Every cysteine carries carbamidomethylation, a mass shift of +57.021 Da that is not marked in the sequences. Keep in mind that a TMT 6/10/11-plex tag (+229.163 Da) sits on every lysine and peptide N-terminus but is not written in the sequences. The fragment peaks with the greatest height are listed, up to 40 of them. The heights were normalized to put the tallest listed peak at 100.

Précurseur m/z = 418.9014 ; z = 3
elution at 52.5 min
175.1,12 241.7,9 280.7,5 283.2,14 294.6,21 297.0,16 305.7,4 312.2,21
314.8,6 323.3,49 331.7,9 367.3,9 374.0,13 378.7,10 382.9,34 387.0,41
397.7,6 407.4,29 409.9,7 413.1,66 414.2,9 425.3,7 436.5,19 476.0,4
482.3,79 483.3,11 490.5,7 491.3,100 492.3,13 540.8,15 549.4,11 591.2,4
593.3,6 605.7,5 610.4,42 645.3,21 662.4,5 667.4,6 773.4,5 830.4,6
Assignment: FNPGQGIHR, very high
Modifications: only the fixed ones
Theoretical neutral mass: 1253.6832 Da
Share of listed intensity explained: 72%
Protein: 4-alpha-glucanotransferase (PAPYR_1866, A0ABQ8UTR8)
Ions assigned: 491.3 b2 | 482.3 y4 | 413.1 p-18^3 | 323.3 b4^2 | 610.4 y5 | 387.0 b5^2 | 382.9 y7^2 | 645.3 b4 | 312.2 y2 | 540.8 b8^2 | 492.3 b2 13C | 175.1 y1 | 483.3 y4 13C | 241.7 y4^2 | 425.3 y3 | 593.3 y5-17 | 830.4 b6 | 667.4 y6 | 773.4 b5 | 305.7 y5^2

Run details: Organism of origin: Paratrimastix pyriformis. Sample conditions: material: cells; tmt channels: differential centrifugation subcellular fractions (LOPIT). Digest: trypsin. The instrument in this experiment was Orbitrap Fusion; ions were fragmented by CID. Fragment tolerance: 0.5 m/z.